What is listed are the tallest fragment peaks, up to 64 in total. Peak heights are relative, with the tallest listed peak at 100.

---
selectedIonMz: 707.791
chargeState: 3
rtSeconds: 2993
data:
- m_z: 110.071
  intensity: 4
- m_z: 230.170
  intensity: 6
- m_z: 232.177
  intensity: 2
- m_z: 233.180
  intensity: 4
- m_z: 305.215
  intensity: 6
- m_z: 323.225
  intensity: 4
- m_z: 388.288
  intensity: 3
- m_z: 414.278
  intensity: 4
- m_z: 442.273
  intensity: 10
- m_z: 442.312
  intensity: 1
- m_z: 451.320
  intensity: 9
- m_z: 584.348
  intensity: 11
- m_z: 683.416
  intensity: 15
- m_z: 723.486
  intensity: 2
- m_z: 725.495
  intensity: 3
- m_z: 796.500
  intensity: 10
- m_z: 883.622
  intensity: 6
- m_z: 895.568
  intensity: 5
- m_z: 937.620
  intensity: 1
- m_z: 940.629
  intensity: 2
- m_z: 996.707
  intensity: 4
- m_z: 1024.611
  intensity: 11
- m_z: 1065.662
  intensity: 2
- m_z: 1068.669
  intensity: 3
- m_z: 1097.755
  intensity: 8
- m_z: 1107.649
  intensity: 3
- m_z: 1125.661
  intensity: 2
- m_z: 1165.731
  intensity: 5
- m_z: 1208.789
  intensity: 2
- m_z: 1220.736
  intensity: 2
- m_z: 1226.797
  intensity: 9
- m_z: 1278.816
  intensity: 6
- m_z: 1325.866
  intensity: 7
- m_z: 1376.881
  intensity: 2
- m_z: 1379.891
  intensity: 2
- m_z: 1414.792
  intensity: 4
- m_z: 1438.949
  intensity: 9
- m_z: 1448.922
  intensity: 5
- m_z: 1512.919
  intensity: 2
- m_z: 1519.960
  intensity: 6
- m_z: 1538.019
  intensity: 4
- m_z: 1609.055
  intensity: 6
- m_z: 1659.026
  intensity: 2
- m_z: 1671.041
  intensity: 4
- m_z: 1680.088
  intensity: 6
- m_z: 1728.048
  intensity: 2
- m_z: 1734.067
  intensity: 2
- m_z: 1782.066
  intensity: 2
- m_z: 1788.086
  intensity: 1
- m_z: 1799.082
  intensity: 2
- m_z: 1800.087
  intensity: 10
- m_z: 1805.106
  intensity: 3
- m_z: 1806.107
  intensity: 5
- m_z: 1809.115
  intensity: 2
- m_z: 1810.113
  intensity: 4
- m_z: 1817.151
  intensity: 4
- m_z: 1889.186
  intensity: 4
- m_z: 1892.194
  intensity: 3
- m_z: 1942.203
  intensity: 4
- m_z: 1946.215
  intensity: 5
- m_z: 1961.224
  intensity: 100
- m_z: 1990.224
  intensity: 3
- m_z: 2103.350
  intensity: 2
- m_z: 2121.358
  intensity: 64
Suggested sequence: (+304.21)-HAAVLVETIK(+304.21)K(+304.21), 0.99
Calculated monoisotopic mass: 2120.3503 Da
Intensity explained: 50%
Protein: CLIP-associating protein 2 (Clasp2, Q99JD4)
Species: Rattus norvegicus
Annotated peaks: p 2121.358, b4 683.416, b3 584.348, b7 1024.611, b5 796.500, b1 442.273, y1 451.320, y7 1438.949, y5 1226.797, y4 1097.755, y6 1325.866, y10 1680.088, y2 883.622, whole tag 305.215, y9 1609.055, b6 895.568, immonium H 110.071, b10 1671.041, y8 1538.019, y3 996.707, a1 414.278, b8-H2O 1107.649, b9-H2O 1220.736, b8 1125.661, y5-H2O 1208.789, y2++ 442.312

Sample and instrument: Source organism: Rattus norvegicus. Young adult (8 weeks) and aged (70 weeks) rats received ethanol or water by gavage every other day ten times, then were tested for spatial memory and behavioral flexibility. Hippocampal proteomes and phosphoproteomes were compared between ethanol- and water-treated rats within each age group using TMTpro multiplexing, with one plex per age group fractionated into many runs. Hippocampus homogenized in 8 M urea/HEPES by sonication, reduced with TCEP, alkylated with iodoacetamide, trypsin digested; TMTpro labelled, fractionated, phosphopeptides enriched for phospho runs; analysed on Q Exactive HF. Sample details: material: hippocampus; time: aged (70 weeks old at start); tmt mix: ethanol gavage and water gavage rats; fraction: 15. Proteins were subjected to digestion with trypsin. The spectra were recorded on Q Exactive HF.